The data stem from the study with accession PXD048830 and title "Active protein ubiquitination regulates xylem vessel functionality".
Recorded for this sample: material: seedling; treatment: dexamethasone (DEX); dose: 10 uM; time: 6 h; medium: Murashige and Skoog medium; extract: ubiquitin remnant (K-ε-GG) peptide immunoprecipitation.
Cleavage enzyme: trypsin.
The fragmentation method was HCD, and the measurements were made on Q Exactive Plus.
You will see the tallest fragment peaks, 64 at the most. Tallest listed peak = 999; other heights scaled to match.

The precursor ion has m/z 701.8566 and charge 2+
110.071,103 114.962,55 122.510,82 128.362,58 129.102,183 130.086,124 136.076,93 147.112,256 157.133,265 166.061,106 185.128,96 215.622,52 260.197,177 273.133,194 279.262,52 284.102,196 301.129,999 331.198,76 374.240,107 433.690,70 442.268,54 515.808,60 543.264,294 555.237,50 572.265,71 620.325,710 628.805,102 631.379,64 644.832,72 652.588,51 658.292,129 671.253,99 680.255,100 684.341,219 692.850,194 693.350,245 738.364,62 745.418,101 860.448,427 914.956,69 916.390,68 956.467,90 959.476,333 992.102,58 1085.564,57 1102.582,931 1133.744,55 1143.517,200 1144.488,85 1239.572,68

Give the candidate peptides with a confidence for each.
- YHK[GG]DNSGLNLK	99%

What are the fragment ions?
301.129: b2
1102.582: y9
620.325: y10++
860.448: y8
543.264: b3
147.112: y1
693.350: precursor-NH3++
1143.517: b9
273.133: a2
692.850: precursor-H2O++
129.102: y1-H2O
260.197: y2
658.292: b4
130.086: y1-NH3
374.240: y3
110.071: Imm-H
628.805: b10++
745.418: y7
136.076: Imm-Y
572.265: b9++
1239.572: b10-NH3
916.390: b7
631.379: y6
1085.564: y9-NH3